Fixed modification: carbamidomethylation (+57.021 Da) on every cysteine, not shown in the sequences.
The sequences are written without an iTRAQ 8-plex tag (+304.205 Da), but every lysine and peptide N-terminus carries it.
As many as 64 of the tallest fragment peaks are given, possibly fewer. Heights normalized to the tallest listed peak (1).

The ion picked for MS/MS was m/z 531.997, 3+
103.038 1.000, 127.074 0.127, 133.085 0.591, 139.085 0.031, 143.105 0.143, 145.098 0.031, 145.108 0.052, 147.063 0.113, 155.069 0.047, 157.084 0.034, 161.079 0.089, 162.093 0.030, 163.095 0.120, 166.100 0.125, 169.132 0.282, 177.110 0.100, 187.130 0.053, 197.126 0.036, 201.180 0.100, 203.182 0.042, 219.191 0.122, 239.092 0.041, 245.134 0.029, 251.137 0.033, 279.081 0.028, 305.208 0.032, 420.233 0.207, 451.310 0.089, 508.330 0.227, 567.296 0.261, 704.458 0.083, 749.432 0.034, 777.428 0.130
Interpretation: DFPLLPVGK - 0.90
Modified residues: only the fixed ones
Chemical formula: C62[13C]14H124N16[15N]2O18
Explained intensity: 14%
Bonds covered: 4 of 8
Order taken from the database: F2-L5, P6-V7
Fragment ions: 420.233 is b(1) | 451.310 is y(1) | 508.330 is y(2) | 704.458 is y(4)

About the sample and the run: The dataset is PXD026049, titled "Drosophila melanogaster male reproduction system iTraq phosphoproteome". The specimen is from Drosophila melanogaster. Conditions of this sample: material: male reproductive system (testis, accessory gland, ejaculatory duct, ejaculatory bulb); extract: TiO2 phosphopeptide enrichment; mixed conditions: Wolbachia wMel-infected and uninfected males, 3 replicates each. The digestion used trypsin. MS2 spectra: HCD, acquired on Q Exactive HF.